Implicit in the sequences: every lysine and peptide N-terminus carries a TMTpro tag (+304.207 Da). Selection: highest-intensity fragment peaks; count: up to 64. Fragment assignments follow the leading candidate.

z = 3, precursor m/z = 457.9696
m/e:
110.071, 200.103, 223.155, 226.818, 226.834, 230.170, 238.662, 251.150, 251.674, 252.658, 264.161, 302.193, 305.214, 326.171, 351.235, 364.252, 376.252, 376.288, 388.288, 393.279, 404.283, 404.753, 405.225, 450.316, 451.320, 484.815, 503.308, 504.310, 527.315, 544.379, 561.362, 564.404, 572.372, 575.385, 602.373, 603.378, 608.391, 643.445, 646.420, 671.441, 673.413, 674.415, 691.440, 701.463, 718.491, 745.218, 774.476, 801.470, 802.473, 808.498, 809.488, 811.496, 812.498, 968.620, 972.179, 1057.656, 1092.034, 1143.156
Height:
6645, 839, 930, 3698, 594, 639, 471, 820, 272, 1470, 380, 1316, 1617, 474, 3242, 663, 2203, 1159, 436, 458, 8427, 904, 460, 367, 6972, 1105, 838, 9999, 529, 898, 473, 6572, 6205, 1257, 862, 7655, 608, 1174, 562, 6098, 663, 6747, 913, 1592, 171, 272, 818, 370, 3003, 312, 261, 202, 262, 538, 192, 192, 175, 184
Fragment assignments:
mz,ion
451.32,y1 +K
564.40,y2 +L
701.46,y3 +H
351.24,y3(2+)
968.62,y6 +PAV
484.82,y6(2+)
404.28,b1 +V
572.37,b3 +PA
671.44,b4 +V
808.50,b5 +H
404.75,b5(2+)
376.29,a1
544.38,a3
643.45,a4
223.16,HL-CO internal
251.15,HL internal
405.23,PAVH internal
110.07,immonium H
305.21,tag ion
Peptide candidates: {"VPAVHLK": "very likely"}
PTMs: only the fixed ones; Elemental formula: C52[13C]14H112N12[15N]4O14; Theoretical neutral mass: 1370.8895 Da; Error: -1.8 ppm; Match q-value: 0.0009; From protein: Prolyl oligopeptidase family protein (Bd3466, Q6MHS4); Position in protein: 82-88; Order not fixed by the main ion series: P2-A3

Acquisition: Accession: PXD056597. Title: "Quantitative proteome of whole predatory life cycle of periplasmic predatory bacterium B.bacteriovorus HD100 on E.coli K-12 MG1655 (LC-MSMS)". Sample species: Bdellovibrio bacteriovorus HD100. Recorded for this sample: strain: HD100 and K-12 MG1655; material: cell pellet; genotype: wild type; medium: Ca/HEPES buffer. The protease used was trypsin. Analysis was carried out on Orbitrap Fusion Lumos.